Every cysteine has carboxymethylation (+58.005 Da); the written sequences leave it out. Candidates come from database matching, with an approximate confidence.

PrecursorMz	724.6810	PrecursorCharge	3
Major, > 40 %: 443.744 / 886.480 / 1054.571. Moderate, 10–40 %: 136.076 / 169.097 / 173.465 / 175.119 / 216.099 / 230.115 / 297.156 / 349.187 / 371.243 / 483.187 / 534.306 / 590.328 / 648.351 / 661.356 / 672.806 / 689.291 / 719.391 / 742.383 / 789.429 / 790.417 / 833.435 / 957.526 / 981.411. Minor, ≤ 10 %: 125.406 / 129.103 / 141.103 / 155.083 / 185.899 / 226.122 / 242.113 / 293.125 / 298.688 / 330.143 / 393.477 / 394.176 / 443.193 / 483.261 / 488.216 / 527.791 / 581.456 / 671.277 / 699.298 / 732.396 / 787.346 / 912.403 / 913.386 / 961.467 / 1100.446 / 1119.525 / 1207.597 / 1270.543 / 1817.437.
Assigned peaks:
  175.119 y1
  349.187 y3
  590.328 y5
  661.356 y6
  732.396 y7
  789.429 y8
  886.480 y9
  443.744 y9++
  957.526 y10
  1054.571 y11
  527.791 y11++
  742.383 y16++
  488.216 b6
  689.291 b8
  671.277 b8-H2O
  912.403 b11-H2O
  913.386 b11-NH3
  1100.446 b13-H2O
  141.103 int PA-CO
  155.083 int PG
  169.097 int PA
  216.099 int QS
  226.122 int APG
  242.113 int PGS
  297.156 int APGA
  330.143 int QSN
Peptide matches:
* ASSGGQSNPGSSTPAPGAAQLSSR	0.90
PTMs: none; Chemical formula: C86H142N30O36; Calculated monoisotopic mass: 2171.0203 Da; Explained intensity: 60%; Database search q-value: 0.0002; Protein's organism: Homo sapiens; Measured neutral mass: 2171.021 Da

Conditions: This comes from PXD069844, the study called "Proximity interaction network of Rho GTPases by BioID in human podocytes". Species of origin: Homo sapiens. Sample conditions: material: immortalized podocytes, streptavidin pulldown; treatment: BioID bait Rac1; genotype: wild type. The digesting enzyme was trypsin. MS used: Orbitrap Fusion.